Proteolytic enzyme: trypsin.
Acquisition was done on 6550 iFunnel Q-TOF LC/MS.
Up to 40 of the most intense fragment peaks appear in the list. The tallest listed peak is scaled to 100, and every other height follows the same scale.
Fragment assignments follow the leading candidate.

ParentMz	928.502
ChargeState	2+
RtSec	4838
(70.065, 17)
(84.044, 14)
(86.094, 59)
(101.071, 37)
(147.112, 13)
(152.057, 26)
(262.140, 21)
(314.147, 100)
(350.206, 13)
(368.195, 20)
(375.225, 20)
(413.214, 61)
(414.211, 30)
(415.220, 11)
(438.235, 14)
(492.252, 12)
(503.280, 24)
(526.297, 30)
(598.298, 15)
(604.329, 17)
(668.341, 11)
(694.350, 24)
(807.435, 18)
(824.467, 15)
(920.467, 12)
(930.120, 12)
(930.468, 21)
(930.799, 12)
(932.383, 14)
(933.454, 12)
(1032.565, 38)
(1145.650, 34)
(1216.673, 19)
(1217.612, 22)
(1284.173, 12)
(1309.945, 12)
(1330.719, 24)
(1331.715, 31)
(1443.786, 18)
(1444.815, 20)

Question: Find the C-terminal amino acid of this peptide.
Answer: Lysine (K)

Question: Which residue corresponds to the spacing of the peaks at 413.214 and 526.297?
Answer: Gap: 113.083 | Match: leucine or isoleucine (L/I) | Residue mass: 113.084

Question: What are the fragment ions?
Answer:
- y1 +K, 147.112
- y2 +D, 262.140
- y3 +L, 375.225
- y5 +GA, 503.280
- y6 +T, 604.329
- y10, 1032.565
- y11 +I, 1145.650
- y12 +A, 1216.673
- y13 +N, 1330.719
- y14 +L, 1443.786
- b3 +ANQ, 314.147
- b4 +V, 413.214
- b5 +L, 526.297
- b8 +NAI, 824.467
- b7-NH3, 694.350
- b8-NH3, 807.435
- imm. Q-NH3, 84.044
- imm. L/I, 86.094
- imm. Q, 101.071
- y13 isotope, 1331.715

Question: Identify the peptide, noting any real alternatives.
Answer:
#1 ANQVLNAILDSITGALDK (prob. 0.99)

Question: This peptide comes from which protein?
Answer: DNA-binding protein HU-alpha (hupA, Q88C70), residues 21 to 38.

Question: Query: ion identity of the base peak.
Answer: The ion b3 accounts for m/z 314.147: the first 3 residues (ANQ), charge 1+.

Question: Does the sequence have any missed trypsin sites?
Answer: None.

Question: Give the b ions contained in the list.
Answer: b3, b4, b5 and b8.